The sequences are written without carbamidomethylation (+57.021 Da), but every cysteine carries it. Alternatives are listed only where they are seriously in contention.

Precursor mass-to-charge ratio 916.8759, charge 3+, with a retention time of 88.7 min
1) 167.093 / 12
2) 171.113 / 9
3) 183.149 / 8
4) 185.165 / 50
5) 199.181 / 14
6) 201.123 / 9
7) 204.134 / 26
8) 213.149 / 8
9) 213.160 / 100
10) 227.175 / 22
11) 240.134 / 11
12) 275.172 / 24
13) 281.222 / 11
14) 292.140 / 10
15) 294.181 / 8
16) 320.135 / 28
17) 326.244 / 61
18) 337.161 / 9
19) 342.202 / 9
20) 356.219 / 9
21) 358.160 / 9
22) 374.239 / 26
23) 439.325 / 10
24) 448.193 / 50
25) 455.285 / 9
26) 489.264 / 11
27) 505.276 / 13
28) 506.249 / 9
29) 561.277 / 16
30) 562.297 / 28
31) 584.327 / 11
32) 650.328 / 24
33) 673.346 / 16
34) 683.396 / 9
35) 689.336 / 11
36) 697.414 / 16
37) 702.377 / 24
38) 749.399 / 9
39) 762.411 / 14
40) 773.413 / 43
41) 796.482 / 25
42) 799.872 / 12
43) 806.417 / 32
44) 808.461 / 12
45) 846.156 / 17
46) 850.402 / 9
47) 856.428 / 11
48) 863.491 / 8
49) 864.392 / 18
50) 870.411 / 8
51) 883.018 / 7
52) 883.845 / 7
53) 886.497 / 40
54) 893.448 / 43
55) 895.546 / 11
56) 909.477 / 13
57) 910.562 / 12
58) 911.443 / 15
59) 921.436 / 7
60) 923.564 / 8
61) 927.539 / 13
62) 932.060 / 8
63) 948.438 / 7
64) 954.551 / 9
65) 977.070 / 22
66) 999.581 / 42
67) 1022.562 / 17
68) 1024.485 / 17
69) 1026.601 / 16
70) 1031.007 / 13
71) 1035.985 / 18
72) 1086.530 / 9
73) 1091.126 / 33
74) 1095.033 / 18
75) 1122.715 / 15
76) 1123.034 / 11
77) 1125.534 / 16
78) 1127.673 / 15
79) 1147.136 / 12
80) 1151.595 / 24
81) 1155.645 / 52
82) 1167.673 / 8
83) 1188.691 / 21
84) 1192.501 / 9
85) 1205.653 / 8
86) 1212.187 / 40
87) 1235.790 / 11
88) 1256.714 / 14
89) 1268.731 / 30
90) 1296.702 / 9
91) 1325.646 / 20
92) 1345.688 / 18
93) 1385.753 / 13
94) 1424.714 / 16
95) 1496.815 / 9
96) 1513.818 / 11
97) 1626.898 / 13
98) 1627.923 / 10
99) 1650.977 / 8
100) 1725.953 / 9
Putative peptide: VLLLEEVVKVIQEEKLLANVDVAGK
Confidence: high
Mods: none
Chemical formula: C125H218N30O38
Theoretical neutral mass: 2747.6048 Da
Precursor error: +0.4 ppm
Bond coverage: 22 of 24
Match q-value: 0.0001
Protein: (S)-3-amino-2-methylpropionate transaminase (Gabat, Q8MYV0)
Organism: Drosophila melanogaster
Order taken from the database: N19-V20, G24-K25
Assigned peaks: y_2 (204.134), y_3 (275.172), y_4 (374.239), y_5 (489.264), y_7 (702.377), y_8 (773.413), y_9 (886.497), y_10 (999.581), y_11 (1127.673), y_12 (1256.714), y_13 (1385.753), y_14 (1513.818), y_15 (1626.898), y_16 (1725.953), y_16²⁺ (863.491), y_17²⁺ (927.539), y_18²⁺ (977.070), y_19²⁺ (1026.601), y_20²⁺ (1091.126), y_21²⁺ (1155.645), y_22²⁺ (1212.187), y_22³⁺ (808.461), y_23²⁺ (1268.731), y_23³⁺ (846.156), y_24³⁺ (883.845), b_2 (213.160), b_3 (326.244), b_4 (439.325), b_6 (697.414), b_7 (796.482), b_8 (895.546), b_10 (1122.715), b_11 (1235.790), b_16²⁺ (932.060), y_21-NH3²⁺ (1147.136), a_2 (185.165), internal VA (171.113), internal LL-CO (199.181), internal LL (227.175), internal LLE (356.219), internal EEV (358.160)

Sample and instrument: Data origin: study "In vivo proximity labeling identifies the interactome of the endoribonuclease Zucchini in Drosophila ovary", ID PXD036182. Sample from Drosophila melanogaster. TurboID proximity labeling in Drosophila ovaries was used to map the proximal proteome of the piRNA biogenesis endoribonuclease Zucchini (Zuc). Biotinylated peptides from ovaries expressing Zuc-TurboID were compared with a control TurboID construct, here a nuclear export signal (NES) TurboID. Conditions of this sample: material: ovary; genotype: transgenic Zucchini-TurboID; treatment: bait: Zucchini-TurboID; extract: streptavidin-enriched biotinylated peptides. Peptides were produced with trypsin as the protease. Acquisition: HCD on Orbitrap Eclipse.